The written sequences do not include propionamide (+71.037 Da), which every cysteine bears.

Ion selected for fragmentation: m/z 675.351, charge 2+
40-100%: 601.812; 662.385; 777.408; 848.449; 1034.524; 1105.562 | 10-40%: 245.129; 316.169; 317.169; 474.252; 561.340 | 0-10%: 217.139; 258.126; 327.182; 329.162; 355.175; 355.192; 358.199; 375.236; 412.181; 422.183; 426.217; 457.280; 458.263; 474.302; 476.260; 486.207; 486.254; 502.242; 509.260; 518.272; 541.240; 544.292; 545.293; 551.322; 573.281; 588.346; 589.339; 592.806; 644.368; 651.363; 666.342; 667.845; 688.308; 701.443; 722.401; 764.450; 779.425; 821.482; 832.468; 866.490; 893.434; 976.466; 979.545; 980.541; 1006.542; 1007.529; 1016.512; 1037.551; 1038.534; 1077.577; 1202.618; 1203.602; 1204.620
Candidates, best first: {"FPAWADTSVLSR": 0.99}
Matched intensity: 79%
Backbone bonds with an ion: 9 of 11
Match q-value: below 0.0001
Peptide ends: one end was not made by the enzyme
Residues whose order the peaks leave open: L10-R12
Annotation: b2 at 245.129, int(AW) at 258.126, b3 at 316.169, int(AWA) at 329.162, int(PAW) at 355.175, y3 at 375.236, int(PAWA) at 426.217, y4-NH3 at 457.280, a4 at 474.252, y4 at 474.302, b4 at 502.242, y9-NH3++ at 509.260, int(PAWAD) at 541.240, y5 at 561.340, b5 at 573.281, y11-H2O++ at 592.806, y11++ at 601.812, y6-H2O at 644.368, y6 at 662.385, p-H2O++ at 666.342, b6 at 688.308, y7 at 777.408, y8 at 848.449, y9-H2O at 1016.512, y9 at 1034.524, y10 at 1105.562, y11 at 1202.618

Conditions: The sample was taken from Homo sapiens. Experimental condition: material: cerebral cortex; clinical group: Alzheimer disease; extract: sarkosyl-insoluble fraction. The proteins underwent trypsin digestion. The instrument was timsTOF Pro.